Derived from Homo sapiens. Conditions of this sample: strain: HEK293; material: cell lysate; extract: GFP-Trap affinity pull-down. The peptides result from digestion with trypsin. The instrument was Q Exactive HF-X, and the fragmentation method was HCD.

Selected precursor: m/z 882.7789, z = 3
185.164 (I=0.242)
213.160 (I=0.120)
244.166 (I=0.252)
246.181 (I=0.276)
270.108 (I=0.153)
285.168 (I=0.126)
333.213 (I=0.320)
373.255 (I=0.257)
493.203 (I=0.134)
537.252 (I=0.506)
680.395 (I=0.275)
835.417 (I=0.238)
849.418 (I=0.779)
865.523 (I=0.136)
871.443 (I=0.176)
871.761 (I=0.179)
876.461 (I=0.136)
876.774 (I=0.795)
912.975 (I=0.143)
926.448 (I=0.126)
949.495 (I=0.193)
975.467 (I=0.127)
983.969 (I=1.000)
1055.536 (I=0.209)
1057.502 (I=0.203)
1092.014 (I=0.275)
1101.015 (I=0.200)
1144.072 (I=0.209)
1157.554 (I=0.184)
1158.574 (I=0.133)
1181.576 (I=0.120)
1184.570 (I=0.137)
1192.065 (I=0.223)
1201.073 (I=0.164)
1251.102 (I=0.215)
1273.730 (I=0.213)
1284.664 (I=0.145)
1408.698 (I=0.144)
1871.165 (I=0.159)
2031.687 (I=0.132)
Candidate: QRHDGAFLIRESESAPGDFSLSVK, probability 90%
Error: -1.9 ppm
Matched intensity: 69%
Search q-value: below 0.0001
Taxon: Homo sapiens
Neutral mass: 2645.315 Da
Peak assignments:
  246.181 y2
  270.108 internal PGD
  285.168 b2
  333.213 y3
  537.252 b4
  680.395 y6
  835.417 y8-NH3
  849.418 b15^2
  876.774 prec-H2O^3
  926.448 b17^2
  949.495 y9
  975.467 b18-NH3^2
  983.969 b18^2
  1055.536 y20^2
  1057.502 b19^2
  1092.014 b20-H2O^2
  1101.015 b20^2
  1157.554 b21^2
  1181.576 y22^2
  1192.065 b22-H2O^2
  1201.073 b22^2
  1251.102 y23-NH3^2